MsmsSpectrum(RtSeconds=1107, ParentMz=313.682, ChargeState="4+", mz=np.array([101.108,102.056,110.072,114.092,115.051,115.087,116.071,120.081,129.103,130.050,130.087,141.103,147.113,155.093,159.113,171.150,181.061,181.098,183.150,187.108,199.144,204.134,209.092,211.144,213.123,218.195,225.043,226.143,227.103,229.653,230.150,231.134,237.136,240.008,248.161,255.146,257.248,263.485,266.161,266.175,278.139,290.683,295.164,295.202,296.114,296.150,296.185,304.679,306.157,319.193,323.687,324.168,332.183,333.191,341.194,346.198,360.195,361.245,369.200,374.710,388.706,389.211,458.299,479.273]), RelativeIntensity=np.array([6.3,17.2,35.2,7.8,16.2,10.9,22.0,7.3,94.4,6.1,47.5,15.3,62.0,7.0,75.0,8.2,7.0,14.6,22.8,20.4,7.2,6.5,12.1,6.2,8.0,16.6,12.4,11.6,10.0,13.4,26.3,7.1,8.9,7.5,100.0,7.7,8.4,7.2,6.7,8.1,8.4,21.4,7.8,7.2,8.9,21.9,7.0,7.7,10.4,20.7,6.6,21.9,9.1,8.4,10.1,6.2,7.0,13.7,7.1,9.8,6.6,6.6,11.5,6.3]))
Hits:
1. SVHK[+114.0429]VEPITK - 99%
Formula: C55H94N16O17 | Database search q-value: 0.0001 | Protein: Proteasome subunit alpha type-2 (PSMA2, P25787) | Location: 61-70 | Species: Homo sapiens | Precursor neutral mass: 1250.699 Da
Fragment assignments: immonium K 101.108 | immonium E 102.056 | immonium H 110.072 | y2-NH3++ 116.071 | y1-H2O+ 129.103 | y1-NH3+ 130.087 | y1+ 147.113 | a2+ 159.113 | int(PI-CO) 183.150 | b2+ 187.108 | int(EP-H2O) 209.092 | int(PI) 211.144 | int(EP) 227.103 | y4++ 229.653 | y2-H2O+ 230.150 | y2-NH3+ 231.134 | int(VH) 237.136 | y2+ 248.161 | b3-H2O+ 306.157 | b3+ 324.168 | b5++ 333.191 | y3+ 361.245 | b6-H2O++ 388.706 | b6-H2O++ M+1 389.211 | y4+ 458.299 | int(VHK[+114.0429]) 479.273

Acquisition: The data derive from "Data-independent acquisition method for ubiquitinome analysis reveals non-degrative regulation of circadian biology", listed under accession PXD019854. The sample was obtained from Homo sapiens. Sample details: strain: U2OS; material: cells; treatment: MG132 (proteasome inhibitor); dose: 10 µM; time: 4 h; medium: DMEM with 10% fetal bovine serum; extract: diGly (K-ε-GG) antibody enrichment; fraction: pool P1. Cleaved with trypsin. The measurements used Q Exactive as the mass spectrometer and HCD for fragmentation.